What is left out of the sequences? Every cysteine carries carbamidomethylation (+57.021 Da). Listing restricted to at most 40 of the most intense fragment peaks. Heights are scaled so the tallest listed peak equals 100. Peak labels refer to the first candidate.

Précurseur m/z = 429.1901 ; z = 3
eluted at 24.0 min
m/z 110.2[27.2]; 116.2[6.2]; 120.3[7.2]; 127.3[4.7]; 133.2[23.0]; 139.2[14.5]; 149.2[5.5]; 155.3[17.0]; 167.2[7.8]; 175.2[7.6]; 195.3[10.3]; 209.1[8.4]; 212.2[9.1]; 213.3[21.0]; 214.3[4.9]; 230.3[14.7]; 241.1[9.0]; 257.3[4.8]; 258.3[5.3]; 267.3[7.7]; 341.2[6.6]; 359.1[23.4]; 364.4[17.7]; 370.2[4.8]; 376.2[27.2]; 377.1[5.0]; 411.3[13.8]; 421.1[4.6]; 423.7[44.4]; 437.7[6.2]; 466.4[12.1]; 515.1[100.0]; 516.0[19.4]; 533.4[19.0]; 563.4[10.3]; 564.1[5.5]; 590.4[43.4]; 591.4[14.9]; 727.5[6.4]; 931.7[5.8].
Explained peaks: imm(H) (110.2) | imm(F) (120.3) | a1 (133.2) | y1 (175.2) | a2 (230.3) | b2 (258.3) | y4²⁺ (267.3) | y6²⁺ (364.4) | y10³⁺ (376.2) | precursor-H2O³⁺ (423.7) | y7²⁺ (437.7) | y8²⁺ (466.4) | y9²⁺ (515.1) | y4 (533.4) | y10²⁺ (563.4) | y5 (590.4) | y5 13C (591.4) | y6 (727.5) | y8 (931.7)
First choice: CPPGFHGPTCR
Reliability: high, 99%
Modifications: only the fixed ones | Calculated mass: 1284.5492 Da | Mass error: -0.6 ppm | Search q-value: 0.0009 | Measured neutral mass: 1284.548 Da

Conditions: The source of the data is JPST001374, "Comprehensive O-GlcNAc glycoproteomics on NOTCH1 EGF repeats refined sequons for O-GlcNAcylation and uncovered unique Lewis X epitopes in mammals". Species of origin: Mus musculus. Mouse NOTCH1 EGF repeat fragments expressed in HEK293T cells with EOGT ± FUT1/FUT2/FUT9, purified, protease digested; glycopeptides analysed by LC-MS/MS on an Orbitrap Fusion. Experimental condition: genotype: EOGT and FUT1 overexpression. Peptides were generated by digestion with trypsin. Instrument used: Orbitrap Fusion. Fragmentation used: HCD. Fragment m/z values are accurate only to about 0.5.